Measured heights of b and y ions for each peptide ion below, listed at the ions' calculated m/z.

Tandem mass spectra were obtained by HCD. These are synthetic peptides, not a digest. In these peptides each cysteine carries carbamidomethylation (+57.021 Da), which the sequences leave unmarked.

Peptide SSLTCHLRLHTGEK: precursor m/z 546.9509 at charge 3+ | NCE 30
  147.113  120 (y1)
  175.071  220 (b2)
  276.155  20 (y2)
  288.155  20 (b3)
  333.177  70 (y3)
  389.203  20 (b4)
  420.738  40 (y7++)
  434.225  140 (y4)
  477.280  40 (y8++)
  545.809  170 (y9++)
  571.283  40 (y5)
  625.825  350 (y10++)
  676.349  999 (y11++)
  682.349  40 (b12++)
  684.367  50 (y6)
  732.891  639 (y12++)
  746.870  70 (b13++)
  776.407  190 (y13++)
  840.469  50 (y7)
  953.553  40 (y8)
  1090.612  20 (y9)

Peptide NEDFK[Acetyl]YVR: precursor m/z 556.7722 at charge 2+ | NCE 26
  175.119  200 (y1)
  244.093  370 (b2)
  274.187  150 (y2)
  304.182  10 (y4++)
  359.120  150 (b3)
  377.716  70 (y5++)
  435.229  20 (y6++)
  437.251  410 (y3)
  499.751  20 (y7++)
  506.188  30 (b4)
  607.356  310 (y4)
  676.294  20 (b5)
  754.425  380 (y5)
  839.357  10 (b6)
  869.452  999 (y6)
  998.494  60 (y7)

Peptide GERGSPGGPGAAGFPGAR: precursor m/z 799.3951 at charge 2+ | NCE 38
  175.119  893 (y1)
  187.071  200 (b2)
  303.178  35 (y3)
  343.172  400 (b3)
  400.230  658 (y4)
  426.702  165 (b10++)
  450.738  106 (y10++)
  462.220  282 (b11++)
  487.226  259 (b5)
  497.739  47 (b12++)
  526.249  59 (b13++)
  547.299  141 (y5)
  556.286  517 (y13++)
  604.320  353 (y6)
  641.300  129 (b7)
  675.357  411 (y7)
  698.322  317 (b8)
  706.363  529 (y16++)
  746.394  141 (y8)
  803.416  153 (y9)
  852.396  59 (b10)
  900.469  505 (y10)
  923.433  118 (b11)
  957.490  306 (y11)
  994.470  129 (b12)
  1014.512  423 (y12)
  1051.492  388 (b13)
  1111.564  999 (y13)
  1198.560  576 (b14)
  1255.618  470 (y15)
  1352.634  47 (b16)
  1423.671  118 (b17)

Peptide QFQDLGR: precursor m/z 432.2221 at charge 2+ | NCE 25
  175.119  70 (y1)
  232.140  759 (y2)
  276.134  170 (b2)
  294.659  160 (y5++)
  345.224  659 (y3)
  368.193  50 (y6++)
  404.193  20 (b3)
  460.251  999 (y4)
  588.310  839 (y5)
  735.378  180 (y6)

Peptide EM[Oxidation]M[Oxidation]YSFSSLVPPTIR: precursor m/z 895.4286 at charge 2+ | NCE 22
  175.119  10 (y1)
  277.085  10 (b2)
  486.303  20 (y4)
  583.356  999 (y5)
  587.184  20 (b4)
  674.216  10 (b5)
  682.425  80 (y6)
  795.509  20 (y7)
  821.284  10 (b6)
  882.541  30 (y8)
  908.316  10 (b7)
  969.573  70 (y9)
  1108.433  30 (b9)
  1116.641  40 (y10)
  1203.673  50 (y11)
  1207.501  260 (b10)
  1366.737  20 (y12)
  1513.772  10 (y13)

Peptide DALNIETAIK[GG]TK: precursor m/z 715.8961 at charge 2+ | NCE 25
  147.113  50 (y1)
  187.071  190 (b2)
  248.160  140 (y2)
  300.155  250 (b3)
  414.198  519 (b4)
  490.298  260 (y3)
  527.282  260 (b5)
  566.322  140 (y9++)
  603.382  160 (y4)
  622.864  170 (y10++)
  656.325  70 (b6)
  658.383  10 (y11++)
  674.420  190 (y5)
  757.373  30 (b7)
  775.467  480 (y6)
  828.410  50 (b8)
  904.510  999 (y7)
  941.494  50 (b9)
  1017.594  390 (y8)
  1131.637  340 (y9)
  1183.632  20 (b10)
  1244.721  20 (y10)

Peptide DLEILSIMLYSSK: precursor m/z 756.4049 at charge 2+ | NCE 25
  147.113  23 (y1)
  229.118  349 (b2)
  234.145  70 (y2)
  321.177  244 (y3)
  358.161  918 (b3)
  471.245  616 (b4)
  484.240  221 (y4)
  584.329  197 (b5)
  597.324  174 (y5)
  642.349  46 (y11++)
  671.361  209 (b6)
  728.365  441 (y6)
  841.449  256 (y7)
  915.486  93 (b8)
  928.481  987 (y8)
  1028.570  46 (b9)
  1041.565  999 (y9)
  1154.649  395 (y10)
  1283.692  139 (y11)

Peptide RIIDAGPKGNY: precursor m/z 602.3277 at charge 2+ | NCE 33
  182.081  40 (y1)
  270.192  30 (b2)
  285.174  20 (b5++)
  296.124  30 (y2)
  313.685  20 (b6++)
  353.146  10 (y3)
  362.211  20 (b7++)
  383.277  80 (b3)
  426.259  40 (b8++)
  454.769  240 (b9++)
  481.241  30 (y4)
  498.303  559 (b4)
  511.791  260 (b10++)
  569.341  160 (b5)
  578.293  70 (y5)
  626.362  999 (b6)
  635.315  40 (y6)
  706.352  90 (y7)
  723.415  60 (b7)
  821.379  20 (y8)
  851.510  150 (b8)
  908.531  50 (b9)

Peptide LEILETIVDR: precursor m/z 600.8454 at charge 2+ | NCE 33
  175.119  170 (y1)
  243.134  999 (b2)
  290.146  40 (y2)
  356.218  270 (b3)
  389.214  100 (y3)
  423.240  10 (y7++)
  469.302  20 (b4)
  502.298  100 (y4)
  603.346  360 (y5)
  732.389  609 (y6)
  845.473  629 (y7)
  958.557  490 (y8)
  1087.599  80 (y9)

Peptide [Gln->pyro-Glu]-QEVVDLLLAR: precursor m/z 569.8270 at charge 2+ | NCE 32
  175.119  140 (y1)
  241.082  50 (b2)
  246.156  240 (y2)
  340.150  380 (b3)
  359.240  420 (y3)
  439.219  170 (b4)
  472.324  430 (y4)
  554.246  310 (b5)
  585.408  420 (y5)
  667.330  90 (b6)
  700.435  999 (y6)
  799.504  400 (y7)
  898.572  50 (y8)

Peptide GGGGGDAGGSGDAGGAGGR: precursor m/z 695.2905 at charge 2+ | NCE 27
  286.115  60 (b5)
  401.142  210 (b6)
  472.179  200 (b7)
  474.242  360 (y6)
  529.200  80 (b8)
  545.279  210 (y7)
  638.269  110 (y17++)
  660.306  80 (y8)
  673.254  80 (b10)
  717.327  380 (y9)
  804.359  300 (y10)
  861.381  589 (y11)
  918.402  999 (y12)
  989.440  549 (y13)
  1104.466  70 (y14)

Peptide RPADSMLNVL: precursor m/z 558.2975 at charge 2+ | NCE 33
  132.102  100 (y1)
  231.170  90 (y2)
  329.652  10 (b6++)
  386.195  50 (b7++)
  440.225  70 (b4)
  443.216  60 (b8++)
  492.750  80 (b9++)
  527.257  90 (b5)
  658.298  559 (b6)
  771.382  380 (b7)
  885.425  999 (b8)
  984.493  90 (b9)

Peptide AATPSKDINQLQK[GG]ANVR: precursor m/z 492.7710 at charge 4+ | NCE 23
  143.081  150 (b2)
  175.119  30 (y1)
  244.129  130 (b3)
  351.206  30 (y5++)
  388.230  80 (y3)
  415.236  40 (y6++)
  459.267  110 (y4)
  471.778  60 (y7++)
  543.301  50 (y13+++)
  570.306  100 (b11++)
  575.652  999 (y14+++)
  592.828  50 (y9++)
  609.334  709 (y15+++)
  633.013  70 (y16+++)
  701.405  50 (y5)
  814.447  30 (y13++)
  829.464  50 (y6)

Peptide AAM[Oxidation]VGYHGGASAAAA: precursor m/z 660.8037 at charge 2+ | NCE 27
  143.081  160 (b2)
  161.092  340 (y2)
  232.129  100 (y3)
  290.117  150 (b3)
  303.166  20 (y4)
  389.185  50 (b4)
  402.179  10 (b8++)
  446.207  30 (b5)
  509.724  579 (b11++)
  545.243  999 (b12++)
  580.761  609 (b13++)
  589.767  20 (y13++)
  616.280  120 (b14++)
  712.337  20 (y9)
  746.329  20 (b7)
  860.372  10 (b9)
  875.401  20 (y10)
  932.422  80 (y11)
  1018.441  130 (b11)
  1031.490  60 (y12)
  1089.478  300 (b12)
  1160.515  340 (b13)
  1178.526  10 (y13)